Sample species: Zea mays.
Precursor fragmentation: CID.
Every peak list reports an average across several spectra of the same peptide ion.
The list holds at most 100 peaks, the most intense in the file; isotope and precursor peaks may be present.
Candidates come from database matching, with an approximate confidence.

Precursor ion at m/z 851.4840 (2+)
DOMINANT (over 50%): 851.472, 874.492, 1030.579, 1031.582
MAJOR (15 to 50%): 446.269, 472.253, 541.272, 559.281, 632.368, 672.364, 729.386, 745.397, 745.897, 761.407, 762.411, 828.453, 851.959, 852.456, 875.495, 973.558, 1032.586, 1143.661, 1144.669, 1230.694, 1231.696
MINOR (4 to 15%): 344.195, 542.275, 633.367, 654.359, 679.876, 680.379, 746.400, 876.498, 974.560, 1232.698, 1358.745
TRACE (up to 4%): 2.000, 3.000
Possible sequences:
1. LVMQSLGVIESVWLK	99%
Modified residues: none | Calculated monoisotopic mass: 1700.9535 Da | Share of listed intensity explained: 100% | Cleavages seen: 10 of 14 | Order not fixed by the main ion series: L1-V2, S11-V12, W13-K15
Peak identities:
- y3, 446.269
- y5, 632.368
- y6, 761.407
- y7, 874.492
- y8, 973.558
- y9, 1030.579
- y10, 1143.661
- y11, 1230.694
- y12, 1358.745
- y12²⁺, 679.876
- y13²⁺, 745.397
- b3, 344.195
- b4, 472.253
- b5, 559.281
- b6, 672.364
- b7, 729.386
- b8, 828.453
- b5-H2O, 541.272
- b6-H2O, 654.359
- precursor²⁺, 851.472
- b5-H2O M+1, 542.275
- y5 M+1, 633.367
- y12²⁺ M+1, 680.379
- y13²⁺ M+1, 745.897
- y13²⁺ M+2, 746.400
- y6 M+1, 762.411
- precursor²⁺ M+1, 851.959
- precursor²⁺ M+2, 852.456
- y7 M+1, 875.495
- y7 M+2, 876.498
- y8 M+1, 974.560
- y9 M+1, 1031.582
- y9 M+2, 1032.586
- y10 M+1, 1144.669
- y11 M+1, 1231.696
- y11 M+2, 1232.698